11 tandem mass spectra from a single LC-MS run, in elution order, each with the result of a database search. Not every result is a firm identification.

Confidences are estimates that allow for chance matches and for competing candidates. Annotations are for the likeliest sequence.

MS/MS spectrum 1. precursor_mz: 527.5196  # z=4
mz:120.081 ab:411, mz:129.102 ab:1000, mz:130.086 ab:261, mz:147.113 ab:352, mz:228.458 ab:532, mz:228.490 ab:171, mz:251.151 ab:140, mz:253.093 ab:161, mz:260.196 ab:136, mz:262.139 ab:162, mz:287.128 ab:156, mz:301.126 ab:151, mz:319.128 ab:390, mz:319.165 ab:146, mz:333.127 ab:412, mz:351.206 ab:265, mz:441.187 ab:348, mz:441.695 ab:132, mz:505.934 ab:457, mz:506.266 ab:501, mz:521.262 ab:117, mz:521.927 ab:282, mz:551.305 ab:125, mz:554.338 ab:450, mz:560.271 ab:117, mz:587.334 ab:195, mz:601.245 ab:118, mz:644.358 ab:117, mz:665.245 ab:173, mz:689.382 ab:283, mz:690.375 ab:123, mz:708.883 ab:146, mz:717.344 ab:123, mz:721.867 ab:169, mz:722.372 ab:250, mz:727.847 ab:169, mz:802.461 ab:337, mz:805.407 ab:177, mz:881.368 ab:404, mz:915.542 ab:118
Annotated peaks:
| m/z | ion |
|---|---|
| 129.102 | y1-H2O |
| 147.113 | y1 |
| 130.086 | y1-NH3 |
| 587.334 | y5 |
| 708.883 | y12²⁺ |
| 260.196 | y2 |
| 551.305 | y9²⁺ |
| 644.358 | y11²⁺ |
| 560.271 | b5 |
Peptide: KESSQMESVKEEKPTEIK - 0.90
Neutral mass: 2106.049 Da

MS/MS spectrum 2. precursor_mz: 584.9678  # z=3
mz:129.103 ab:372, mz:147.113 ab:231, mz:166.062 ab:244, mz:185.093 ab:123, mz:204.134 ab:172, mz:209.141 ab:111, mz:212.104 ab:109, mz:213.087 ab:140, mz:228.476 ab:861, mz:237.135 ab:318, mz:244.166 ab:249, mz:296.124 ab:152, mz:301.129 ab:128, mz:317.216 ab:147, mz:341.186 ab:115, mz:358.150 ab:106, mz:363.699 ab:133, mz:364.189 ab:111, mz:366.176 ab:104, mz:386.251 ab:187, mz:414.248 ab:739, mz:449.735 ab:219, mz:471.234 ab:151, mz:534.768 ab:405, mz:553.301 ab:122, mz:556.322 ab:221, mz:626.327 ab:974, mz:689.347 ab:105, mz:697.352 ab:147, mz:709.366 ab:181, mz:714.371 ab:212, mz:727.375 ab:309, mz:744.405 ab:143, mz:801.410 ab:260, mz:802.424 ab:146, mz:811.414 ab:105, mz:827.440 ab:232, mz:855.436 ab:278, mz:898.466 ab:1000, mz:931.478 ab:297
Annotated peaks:
| m/z | ion |
|---|---|
| 898.466 | y9 |
| 626.327 | b6 |
| 414.248 | b4 |
| 129.103 | y1-H2O |
| 727.375 | b7 |
| 855.436 | b8 |
| 801.410 | y8 |
| 244.166 | y2 |
| 827.440 | a8 |
| 147.113 | y1 |
| 449.735 | y9²⁺ |
| 714.371 | y7 |
| 386.251 | a4 |
| 709.366 | b7-H2O |
| 697.352 | y7-NH3 |
| 213.087 | int. PD |
| 185.093 | int. PS |
| 364.189 | b7²⁺ |
Peptide: RGSLPDTQPSQGPSTPK - 0.99
Neutral mass: 1751.882 Da
Probable co-eluting peptide: VHELNEEIGK [z=2] - y2 204.134, b2 237.135, y3 317.216, b3 366.176, y6 689.347, y8 931.478

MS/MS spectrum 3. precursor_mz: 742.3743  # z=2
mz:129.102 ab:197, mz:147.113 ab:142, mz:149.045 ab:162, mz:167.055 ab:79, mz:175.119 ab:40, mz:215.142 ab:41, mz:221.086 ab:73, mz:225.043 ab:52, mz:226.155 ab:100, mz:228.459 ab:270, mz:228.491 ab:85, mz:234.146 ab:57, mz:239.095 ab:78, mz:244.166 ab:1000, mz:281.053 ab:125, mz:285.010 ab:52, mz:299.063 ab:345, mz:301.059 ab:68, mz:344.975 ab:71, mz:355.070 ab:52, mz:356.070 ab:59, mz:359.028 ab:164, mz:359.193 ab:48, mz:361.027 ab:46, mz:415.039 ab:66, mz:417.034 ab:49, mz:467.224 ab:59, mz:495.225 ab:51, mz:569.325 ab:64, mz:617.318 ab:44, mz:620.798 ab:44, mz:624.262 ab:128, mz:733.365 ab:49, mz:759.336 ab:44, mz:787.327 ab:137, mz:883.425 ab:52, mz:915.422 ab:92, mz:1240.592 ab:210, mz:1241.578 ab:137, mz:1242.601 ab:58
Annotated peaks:
| m/z | ion |
|---|---|
| 244.166 | y2 |
| 1240.592 | b10 |
| 129.102 | y1-H2O |
| 147.113 | y1 |
| 787.327 | b6 |
| 624.262 | b5 |
| 226.155 | y2-H2O |
| 915.422 | b7 |
| 569.325 | y5 |
| 467.224 | a4 |
| 495.225 | b4 |
| 733.365 | parent-H2O²⁺ |
| 359.193 | y3 |
| 620.798 | b10²⁺ |
| 759.336 | a6 |
| 215.142 | a2 |
Peptide: LEDHEYKPLDPK - 0.99
Neutral mass: 1482.734 Da

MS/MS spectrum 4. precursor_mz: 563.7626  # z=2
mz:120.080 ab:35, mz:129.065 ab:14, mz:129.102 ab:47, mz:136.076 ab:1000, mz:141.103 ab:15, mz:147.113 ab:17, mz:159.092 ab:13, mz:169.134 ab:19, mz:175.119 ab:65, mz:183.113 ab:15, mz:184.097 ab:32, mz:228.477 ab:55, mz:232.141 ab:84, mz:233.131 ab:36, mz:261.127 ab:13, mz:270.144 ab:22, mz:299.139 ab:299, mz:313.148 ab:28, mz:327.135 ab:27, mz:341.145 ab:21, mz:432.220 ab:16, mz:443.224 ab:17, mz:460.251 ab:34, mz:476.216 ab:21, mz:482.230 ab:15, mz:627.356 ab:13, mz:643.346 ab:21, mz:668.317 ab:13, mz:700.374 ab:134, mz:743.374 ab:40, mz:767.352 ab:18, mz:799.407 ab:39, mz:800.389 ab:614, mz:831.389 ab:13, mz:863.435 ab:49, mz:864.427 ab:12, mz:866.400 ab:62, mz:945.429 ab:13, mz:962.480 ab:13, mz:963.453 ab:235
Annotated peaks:
| m/z | ion |
|---|---|
| 175.119 | y1 |
| 866.400 | y7 |
| 233.131 | a2 |
| 120.080 | immonium F |
| 476.216 | b4 |
| 261.127 | b2 |
Peptide: M[+15.9949]ISQEEFAR - 0.90
Neutral mass: 1125.511 Da

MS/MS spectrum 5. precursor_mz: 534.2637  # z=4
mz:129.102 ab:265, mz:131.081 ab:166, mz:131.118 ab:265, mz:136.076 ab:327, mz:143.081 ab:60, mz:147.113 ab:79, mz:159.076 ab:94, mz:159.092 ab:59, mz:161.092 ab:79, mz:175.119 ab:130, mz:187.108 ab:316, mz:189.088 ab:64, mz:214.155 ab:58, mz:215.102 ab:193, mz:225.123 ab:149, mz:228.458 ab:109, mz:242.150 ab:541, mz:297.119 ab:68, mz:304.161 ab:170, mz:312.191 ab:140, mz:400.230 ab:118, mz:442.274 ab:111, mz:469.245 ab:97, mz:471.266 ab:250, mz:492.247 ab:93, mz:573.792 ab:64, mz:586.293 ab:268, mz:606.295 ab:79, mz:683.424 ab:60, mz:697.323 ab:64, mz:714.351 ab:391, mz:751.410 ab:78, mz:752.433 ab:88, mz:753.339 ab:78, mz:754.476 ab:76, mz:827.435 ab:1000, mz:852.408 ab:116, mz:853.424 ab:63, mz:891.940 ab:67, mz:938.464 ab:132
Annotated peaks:
| m/z | ion |
|---|---|
| 136.076 | immonium Y |
| 175.119 | y1 |
| 161.092 | a2 |
| 891.940 | y15²⁺ |
| 189.088 | b2 |
Peptide: STYGSTTNDKLKEEELYR - 0.60
Neutral mass: 2133.026 Da

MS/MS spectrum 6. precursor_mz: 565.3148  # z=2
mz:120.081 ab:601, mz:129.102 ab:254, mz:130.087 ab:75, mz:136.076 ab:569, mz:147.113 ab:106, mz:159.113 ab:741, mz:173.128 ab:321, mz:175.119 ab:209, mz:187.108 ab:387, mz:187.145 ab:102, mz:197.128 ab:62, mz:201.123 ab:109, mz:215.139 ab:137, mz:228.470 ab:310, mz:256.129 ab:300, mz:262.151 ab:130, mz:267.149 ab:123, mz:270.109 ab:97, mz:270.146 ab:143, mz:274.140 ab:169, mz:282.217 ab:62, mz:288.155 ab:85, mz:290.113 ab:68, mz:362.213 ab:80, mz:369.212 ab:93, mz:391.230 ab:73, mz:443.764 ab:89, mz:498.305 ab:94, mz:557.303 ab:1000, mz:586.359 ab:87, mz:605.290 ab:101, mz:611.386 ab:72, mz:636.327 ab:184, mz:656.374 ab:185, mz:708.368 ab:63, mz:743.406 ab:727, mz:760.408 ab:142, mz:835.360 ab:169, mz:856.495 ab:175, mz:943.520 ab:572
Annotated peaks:
| m/z | ion |
|---|---|
| 557.303 | y5 |
| 159.113 | a2 |
| 743.406 | y7 |
| 943.520 | y9 |
| 187.108 | b2 |
| 173.128 | int. SI-CO |
| 256.129 | b3-H2O |
| 175.119 | y1 |
| 656.374 | y6 |
| 856.495 | y8 |
| 274.140 | b3 |
| 270.146 | int. SIS-H2O |
| 201.123 | int. SI |
| 369.212 | b4-H2O |
| 288.155 | int. SIS |
| 197.128 | int. VP |
Peptide: SVSISVPSTPR - 0.99
Neutral mass: 1128.615 Da

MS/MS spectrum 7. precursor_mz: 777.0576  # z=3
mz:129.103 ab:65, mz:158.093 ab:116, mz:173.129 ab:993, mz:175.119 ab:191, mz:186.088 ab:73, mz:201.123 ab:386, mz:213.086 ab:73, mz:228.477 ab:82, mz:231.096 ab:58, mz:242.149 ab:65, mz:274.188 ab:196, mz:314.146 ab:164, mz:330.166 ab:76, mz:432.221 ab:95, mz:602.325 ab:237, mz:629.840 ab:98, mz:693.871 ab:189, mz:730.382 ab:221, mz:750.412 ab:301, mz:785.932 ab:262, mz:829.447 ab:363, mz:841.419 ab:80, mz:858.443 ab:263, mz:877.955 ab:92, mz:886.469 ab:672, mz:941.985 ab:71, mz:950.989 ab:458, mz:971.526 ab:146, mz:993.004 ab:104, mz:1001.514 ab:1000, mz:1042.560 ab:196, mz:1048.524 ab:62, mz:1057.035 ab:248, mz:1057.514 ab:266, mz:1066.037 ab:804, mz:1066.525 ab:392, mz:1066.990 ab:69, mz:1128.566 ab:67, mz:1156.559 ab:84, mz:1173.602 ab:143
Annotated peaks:
| m/z | ion |
|---|---|
| 858.443 | y7 |
| 602.325 | y5 |
| 730.382 | y6 |
| 1042.560 | y9 |
| 175.119 | y1 |
| 314.146 | b3 |
| 971.526 | y8 |
| 1173.602 | y10 |
| 158.093 | a2 |
| 432.221 | y3 |
| 1156.559 | b11 |
| 841.419 | y7-NH3 |
| 186.088 | b2 |
| 1128.566 | a11 |
Peptide: NAQLDADKSNVMALQQGIQER - 0.99
Neutral mass: 2328.151 Da

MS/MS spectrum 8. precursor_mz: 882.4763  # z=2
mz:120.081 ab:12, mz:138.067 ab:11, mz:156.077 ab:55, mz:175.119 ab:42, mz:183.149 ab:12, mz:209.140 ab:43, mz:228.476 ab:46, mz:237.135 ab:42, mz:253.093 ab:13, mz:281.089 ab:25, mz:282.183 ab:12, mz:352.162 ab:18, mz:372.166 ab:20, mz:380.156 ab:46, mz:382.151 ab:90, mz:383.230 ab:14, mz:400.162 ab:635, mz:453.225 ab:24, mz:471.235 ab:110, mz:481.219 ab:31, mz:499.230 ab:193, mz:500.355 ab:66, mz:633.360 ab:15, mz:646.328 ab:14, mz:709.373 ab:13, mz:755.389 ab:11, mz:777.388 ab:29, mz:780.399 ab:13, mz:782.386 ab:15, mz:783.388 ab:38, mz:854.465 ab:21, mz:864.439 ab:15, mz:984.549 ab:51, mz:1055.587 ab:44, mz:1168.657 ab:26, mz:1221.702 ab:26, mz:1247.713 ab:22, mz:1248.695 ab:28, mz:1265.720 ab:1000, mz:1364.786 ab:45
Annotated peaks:
| m/z | ion |
|---|---|
| 1265.720 | y12 |
| 400.162 | b3 |
| 499.230 | b4 |
| 471.235 | a4 |
| 382.151 | b3-H2O |
| 500.355 | y4 |
| 984.549 | y9 |
| 1364.786 | y13 |
| 1055.587 | y10 |
| 209.140 | int. HV-CO |
| 237.135 | int. HV |
| 175.119 | y1 |
| 481.219 | b4-H2O |
| 1248.695 | y12-NH3 |
| 1168.657 | y11 |
| 1247.713 | y12-H2O |
| 372.166 | a3 |
| 352.162 | int. DHV |
| 633.360 | y12²⁺ |
| 383.230 | int. PLAT |
| 709.373 | b6 |
| 253.093 | int. DH |
| 780.399 | b7 |
| 282.183 | int. PLA |
| 120.081 | immonium F |
Peptide: FDHVPLATPNGDVLIR - 0.90
Neutral mass: 1762.938 Da

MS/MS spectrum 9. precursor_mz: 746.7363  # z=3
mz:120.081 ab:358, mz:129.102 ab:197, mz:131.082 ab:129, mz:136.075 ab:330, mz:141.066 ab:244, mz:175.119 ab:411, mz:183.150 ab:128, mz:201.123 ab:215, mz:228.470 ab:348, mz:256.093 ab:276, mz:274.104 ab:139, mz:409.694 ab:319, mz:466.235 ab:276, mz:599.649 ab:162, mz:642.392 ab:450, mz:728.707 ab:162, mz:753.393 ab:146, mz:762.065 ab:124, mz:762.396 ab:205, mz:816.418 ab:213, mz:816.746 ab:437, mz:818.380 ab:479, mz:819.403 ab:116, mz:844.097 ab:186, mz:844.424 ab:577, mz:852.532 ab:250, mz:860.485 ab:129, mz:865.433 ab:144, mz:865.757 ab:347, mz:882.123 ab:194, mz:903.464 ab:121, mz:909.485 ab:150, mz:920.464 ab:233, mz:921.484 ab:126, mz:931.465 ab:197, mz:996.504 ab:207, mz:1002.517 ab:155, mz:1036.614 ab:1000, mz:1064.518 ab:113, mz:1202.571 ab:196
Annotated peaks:
| m/z | ion |
|---|---|
| 1036.614 | y10 |
| 818.380 | b8 |
| 642.392 | y6 |
| 175.119 | y1 |
| 409.694 | b8²⁺ |
| 466.235 | b9²⁺ |
| 852.532 | y8 |
| 931.465 | b9 |
| 1202.571 | b12 |
| 903.464 | a9 |
Peptide: RDVM[+15.9949]ASAALAAEPSPLPGSLIR - 0.90
Neutral mass: 2237.187 Da

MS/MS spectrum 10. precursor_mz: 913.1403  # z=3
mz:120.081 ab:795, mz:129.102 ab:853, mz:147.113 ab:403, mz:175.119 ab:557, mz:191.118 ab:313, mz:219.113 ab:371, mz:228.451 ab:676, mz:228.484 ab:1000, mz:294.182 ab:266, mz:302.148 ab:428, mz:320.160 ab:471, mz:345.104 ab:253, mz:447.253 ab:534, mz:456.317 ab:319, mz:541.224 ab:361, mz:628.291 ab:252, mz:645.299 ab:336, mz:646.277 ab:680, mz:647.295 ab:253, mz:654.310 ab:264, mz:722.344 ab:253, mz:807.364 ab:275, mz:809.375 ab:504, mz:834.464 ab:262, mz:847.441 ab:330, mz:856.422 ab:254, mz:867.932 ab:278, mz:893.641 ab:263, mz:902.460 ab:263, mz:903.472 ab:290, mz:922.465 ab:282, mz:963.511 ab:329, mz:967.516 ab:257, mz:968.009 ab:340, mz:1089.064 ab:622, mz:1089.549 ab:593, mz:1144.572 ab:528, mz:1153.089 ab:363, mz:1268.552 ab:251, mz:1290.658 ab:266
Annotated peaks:
| m/z | ion |
|---|---|
| 120.081 | immonium F |
| 1089.064 | y20²⁺ |
| 175.119 | y1 |
| 1144.572 | y21-NH3²⁺ |
| 320.160 | b3 |
| 302.148 | b3-H2O |
| 219.113 | b2 |
| 1153.089 | y21²⁺ |
| 963.511 | y9 |
| 191.118 | a2 |
| 902.460 | y17-NH3²⁺ |
| 834.464 | y8 |
| 967.516 | y18²⁺ |
Peptide: FATLQNELQSSLDAQKESTGVTTLR - 0.90
Neutral mass: 2736.399 Da

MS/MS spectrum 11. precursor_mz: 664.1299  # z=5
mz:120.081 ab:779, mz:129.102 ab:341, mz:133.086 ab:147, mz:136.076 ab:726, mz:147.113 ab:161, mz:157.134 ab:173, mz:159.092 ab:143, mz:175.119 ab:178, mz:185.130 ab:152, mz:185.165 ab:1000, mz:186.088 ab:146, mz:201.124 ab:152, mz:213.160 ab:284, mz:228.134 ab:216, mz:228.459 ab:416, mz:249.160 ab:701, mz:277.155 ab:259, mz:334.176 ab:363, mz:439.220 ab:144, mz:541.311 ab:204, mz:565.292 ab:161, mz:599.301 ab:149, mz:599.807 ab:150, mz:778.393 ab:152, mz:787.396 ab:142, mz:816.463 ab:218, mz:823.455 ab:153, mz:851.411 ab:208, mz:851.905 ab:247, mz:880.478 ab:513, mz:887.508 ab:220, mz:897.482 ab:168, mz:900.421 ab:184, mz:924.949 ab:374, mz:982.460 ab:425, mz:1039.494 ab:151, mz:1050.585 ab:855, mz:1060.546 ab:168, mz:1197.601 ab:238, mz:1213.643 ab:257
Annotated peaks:
| m/z | ion |
|---|---|
| 185.165 | a2 |
| 120.081 | immonium F |
| 136.076 | immonium Y |
| 249.160 | int. YL-CO |
| 982.460 | y15²⁺ |
| 924.949 | y14²⁺ |
| 129.102 | y1-H2O |
| 213.160 | b2 |
| 277.155 | int. YL |
| 851.905 | y13²⁺+i |
| 1197.601 | y9 |
| 228.134 | int. VQ |
| 851.411 | y13²⁺ |
| 541.311 | y4 |
| 897.482 | y7 |
| 1060.546 | y8 |
| 147.113 | y1 |
| 778.393 | y12-NH3²⁺ |
| 599.807 | y9²⁺+i |
| 599.301 | y9²⁺ |
| 186.088 | int. GQ |
Peptide: IVQAGDKDLDGQLDFEEFVHYLQDHEKK - 0.90
Neutral mass: 3315.613 Da

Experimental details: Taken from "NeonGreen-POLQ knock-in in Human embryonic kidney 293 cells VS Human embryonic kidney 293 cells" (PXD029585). In terms of species, the sample is from Homo sapiens. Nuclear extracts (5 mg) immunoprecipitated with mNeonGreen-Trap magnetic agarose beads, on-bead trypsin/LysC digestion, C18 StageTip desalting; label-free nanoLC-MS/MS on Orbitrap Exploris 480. Experimental condition: strain: HEK-293T; material: nuclear extract; extract: mNeonGreen-Trap immunoprecipitation. For digestion, trypsin was used. Setup: Orbitrap Exploris 480, HCD.